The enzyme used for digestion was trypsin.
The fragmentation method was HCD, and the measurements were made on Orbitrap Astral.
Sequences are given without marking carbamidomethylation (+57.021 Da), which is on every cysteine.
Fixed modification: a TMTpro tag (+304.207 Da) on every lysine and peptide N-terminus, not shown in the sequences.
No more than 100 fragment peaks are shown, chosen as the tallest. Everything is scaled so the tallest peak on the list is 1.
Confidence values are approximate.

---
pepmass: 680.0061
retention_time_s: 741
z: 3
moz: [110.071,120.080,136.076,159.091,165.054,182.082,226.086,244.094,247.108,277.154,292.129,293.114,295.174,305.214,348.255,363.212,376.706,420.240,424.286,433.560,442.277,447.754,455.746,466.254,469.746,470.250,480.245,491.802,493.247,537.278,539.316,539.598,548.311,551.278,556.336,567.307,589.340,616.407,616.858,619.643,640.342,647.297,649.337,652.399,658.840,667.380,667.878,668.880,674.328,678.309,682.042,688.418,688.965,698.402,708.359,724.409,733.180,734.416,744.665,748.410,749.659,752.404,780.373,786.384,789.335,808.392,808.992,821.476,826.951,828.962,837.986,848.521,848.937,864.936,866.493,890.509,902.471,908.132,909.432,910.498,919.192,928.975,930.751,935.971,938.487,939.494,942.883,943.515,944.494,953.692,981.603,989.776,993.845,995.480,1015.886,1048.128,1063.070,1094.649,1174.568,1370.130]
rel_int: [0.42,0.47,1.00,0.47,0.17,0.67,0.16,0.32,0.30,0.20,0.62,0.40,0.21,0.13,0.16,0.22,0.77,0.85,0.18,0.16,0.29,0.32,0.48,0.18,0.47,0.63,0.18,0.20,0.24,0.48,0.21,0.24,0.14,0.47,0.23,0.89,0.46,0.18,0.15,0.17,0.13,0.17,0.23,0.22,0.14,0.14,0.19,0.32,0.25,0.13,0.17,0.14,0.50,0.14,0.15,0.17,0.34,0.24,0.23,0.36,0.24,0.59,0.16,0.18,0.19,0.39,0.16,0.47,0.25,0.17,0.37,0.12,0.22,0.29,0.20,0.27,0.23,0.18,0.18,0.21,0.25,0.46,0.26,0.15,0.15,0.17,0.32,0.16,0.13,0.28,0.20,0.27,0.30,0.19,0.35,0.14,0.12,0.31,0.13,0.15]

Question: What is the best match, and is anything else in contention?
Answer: {"HFYWYLTNEGIQY": "secure"}

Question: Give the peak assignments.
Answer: 136.076 Y immonium, 376.706 b3++, 182.082 y1, 292.129 y2-H2O, 752.404 b3, 159.091 W immonium, 551.278 b5++, 469.746 b4++, 120.080 F immonium, 928.975 b12++, 589.340 b2, 110.071 H immonium, 293.114 y2-NH3, 808.392 b10++, 864.936 b11++, 442.277 b1, 674.328 precursor-NH3+++, 649.337 b7-H2O++, 295.174 b2++, 480.245 y4, 939.494 b4 isotope, 724.409 a3, 938.487 b4, 305.214 tag ion

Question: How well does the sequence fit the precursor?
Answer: From the calculated m/z, 680.0058, an error of +0.4 ppm follows.

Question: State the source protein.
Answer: Small ribosomal subunit protein eS10 (RPS10, P46783), residues 66 to 78.

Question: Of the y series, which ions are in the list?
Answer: y1 and y4.

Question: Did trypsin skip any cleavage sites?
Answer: Missed sites: 0.